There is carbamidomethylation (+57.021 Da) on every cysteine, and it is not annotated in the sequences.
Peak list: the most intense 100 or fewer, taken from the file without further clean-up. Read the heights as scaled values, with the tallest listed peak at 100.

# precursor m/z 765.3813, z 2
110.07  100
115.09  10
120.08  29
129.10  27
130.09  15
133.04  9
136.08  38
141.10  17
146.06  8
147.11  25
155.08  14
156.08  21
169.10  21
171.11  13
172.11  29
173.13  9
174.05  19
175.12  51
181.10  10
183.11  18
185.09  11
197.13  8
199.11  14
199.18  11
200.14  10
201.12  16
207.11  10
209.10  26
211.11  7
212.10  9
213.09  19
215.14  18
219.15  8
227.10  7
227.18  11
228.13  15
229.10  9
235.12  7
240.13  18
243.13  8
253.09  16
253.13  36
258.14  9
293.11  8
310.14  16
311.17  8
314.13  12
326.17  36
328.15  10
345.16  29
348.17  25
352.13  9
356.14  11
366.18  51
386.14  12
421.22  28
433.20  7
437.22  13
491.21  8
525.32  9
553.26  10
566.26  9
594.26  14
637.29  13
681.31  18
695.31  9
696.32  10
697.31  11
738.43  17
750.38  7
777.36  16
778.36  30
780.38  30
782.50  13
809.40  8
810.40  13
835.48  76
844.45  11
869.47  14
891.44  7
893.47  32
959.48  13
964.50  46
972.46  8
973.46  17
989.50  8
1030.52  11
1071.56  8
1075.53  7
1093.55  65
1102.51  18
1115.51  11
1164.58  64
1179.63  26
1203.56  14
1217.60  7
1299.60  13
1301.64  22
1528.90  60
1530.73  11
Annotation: 175.12 [y1], 553.26 [y4], 681.31 [y5], 780.38 [y6], 893.47 [y7], 964.50 [y8], 1093.55 [y9], 1164.58 [y10], 1301.64 [y11], 366.18 [b3], 437.22 [b4], 566.26 [b5], 637.29 [b6], 750.38 [b7], 1075.53 [y9-18], 211.11 [b2-18], 348.17 [b3-18], 201.12 [a2], 110.07 [immonium H], 120.08 [immonium F], 133.04 [immonium C(cam)]
Peptide call: LDHAEALVQAFCR [high, 99%]
Chemical formula: C66H104N20O20S | Calculated mass: 1528.7456 Da | Precursor mass error: +1.6 ppm | Share of listed intensity explained: 33% | Bonds covered: 9 of 12 | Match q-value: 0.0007 | Observed mass: 1528.748 Da

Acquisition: The study covers Spodoptera frugiperda and Trichoplusia ni. Experimental condition: strain: Sf21; material: cells; extract: tryptic peptides, high pH reversed-phase prefractionated; method: MaxQuant Andromeda peak list, HCD FTMS. The proteins had been digested by trypsin. Fragment m/z values are singly charged equivalents where a charge could be assigned, and as recorded otherwise.